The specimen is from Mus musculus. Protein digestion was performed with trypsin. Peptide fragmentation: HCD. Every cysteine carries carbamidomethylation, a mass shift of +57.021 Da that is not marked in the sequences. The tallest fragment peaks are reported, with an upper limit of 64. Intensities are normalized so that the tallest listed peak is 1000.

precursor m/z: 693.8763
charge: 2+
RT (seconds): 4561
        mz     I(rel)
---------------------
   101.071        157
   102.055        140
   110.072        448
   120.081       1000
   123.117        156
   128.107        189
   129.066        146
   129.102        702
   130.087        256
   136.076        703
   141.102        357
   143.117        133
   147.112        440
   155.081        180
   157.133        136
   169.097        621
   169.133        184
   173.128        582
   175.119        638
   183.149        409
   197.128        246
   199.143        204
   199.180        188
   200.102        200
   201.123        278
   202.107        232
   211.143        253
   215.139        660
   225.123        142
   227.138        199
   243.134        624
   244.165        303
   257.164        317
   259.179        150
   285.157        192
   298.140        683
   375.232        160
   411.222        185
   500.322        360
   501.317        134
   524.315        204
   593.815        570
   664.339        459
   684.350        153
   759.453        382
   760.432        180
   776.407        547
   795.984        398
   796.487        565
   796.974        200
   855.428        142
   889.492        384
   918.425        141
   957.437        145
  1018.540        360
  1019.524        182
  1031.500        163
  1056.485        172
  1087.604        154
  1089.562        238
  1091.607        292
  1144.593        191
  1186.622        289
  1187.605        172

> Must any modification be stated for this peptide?
No, none to report.

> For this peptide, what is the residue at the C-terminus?
Arginine [R].

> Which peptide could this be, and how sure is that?
* SLPAELGNMVSLR (99%)

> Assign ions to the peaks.
immonium E = 102.055; a2 = 173.128; y1 = 175.119; b2 = 201.123; int. LGN = 285.157; int. PAE = 298.140; y3 = 375.232; int. LPAE = 411.222; y11++ = 593.815; y7 = 776.407; y8 = 889.492; y9 = 1018.540; y10 = 1089.562; y11 = 1186.622

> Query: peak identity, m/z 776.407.
Peak at m/z 776.407, assigned y7: the last 7 residues (GNMVSLR), charge 1+.